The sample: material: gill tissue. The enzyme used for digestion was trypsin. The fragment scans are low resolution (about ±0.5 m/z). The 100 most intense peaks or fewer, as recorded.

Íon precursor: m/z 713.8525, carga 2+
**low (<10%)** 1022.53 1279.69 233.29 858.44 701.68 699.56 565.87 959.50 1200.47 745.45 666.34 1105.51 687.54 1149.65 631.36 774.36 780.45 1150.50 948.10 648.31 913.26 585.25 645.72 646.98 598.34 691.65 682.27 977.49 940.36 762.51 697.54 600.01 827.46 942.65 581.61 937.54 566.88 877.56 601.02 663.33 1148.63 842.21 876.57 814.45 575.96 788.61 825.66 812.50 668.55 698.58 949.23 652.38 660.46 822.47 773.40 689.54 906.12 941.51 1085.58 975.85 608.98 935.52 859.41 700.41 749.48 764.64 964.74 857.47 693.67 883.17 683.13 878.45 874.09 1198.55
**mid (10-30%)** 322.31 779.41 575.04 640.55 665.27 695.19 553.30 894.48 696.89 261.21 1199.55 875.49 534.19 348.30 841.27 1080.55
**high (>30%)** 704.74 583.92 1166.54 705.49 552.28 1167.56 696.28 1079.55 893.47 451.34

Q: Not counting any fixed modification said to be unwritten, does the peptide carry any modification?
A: Nope.

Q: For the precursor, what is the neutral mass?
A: Taking the proton mass 1.00728 off the m/z and then multiplying by 2 gives 1425.690 Da.

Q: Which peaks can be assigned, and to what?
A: y2 322.31, y3 451.34, y4 552.28, y5 665.27, y6 779.41, y7 893.47, y8 1022.53, y9 1079.55, y10 1166.54, y10(2+) 583.92, y11 1279.69, y11(2+) 640.55, b2 261.21, b3 348.30, b5 534.19, b8 875.49, b10 1105.51, y10-H2O 1148.63, y10-H2O(2+) 575.04, b8-H2O 857.47, b8-NH3 858.44, b9-NH3 959.50, a2 233.29, p-H2O(2+) 704.74, y4 M+1 553.30, y5 M+1 666.34, y6 M+1 780.45, b8-NH3 M+1 859.41, b8 M+1 876.57, y7 M+1 894.48, y9 M+1 1080.55, y10 M+1 1167.56

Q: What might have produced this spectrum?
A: FLSGENNLTEFR
Confidence: confident

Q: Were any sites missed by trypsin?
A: No missed sites.

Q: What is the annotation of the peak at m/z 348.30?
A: Ion: b3. m/z: 348.30. Corresponds to the first 3 residues (FLS), charge 1+.

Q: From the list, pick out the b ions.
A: b2, b3, b5, b8 and b10.

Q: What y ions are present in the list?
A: y2, y3, y4, y5, y6, y7, y8, y9, y10 and y11.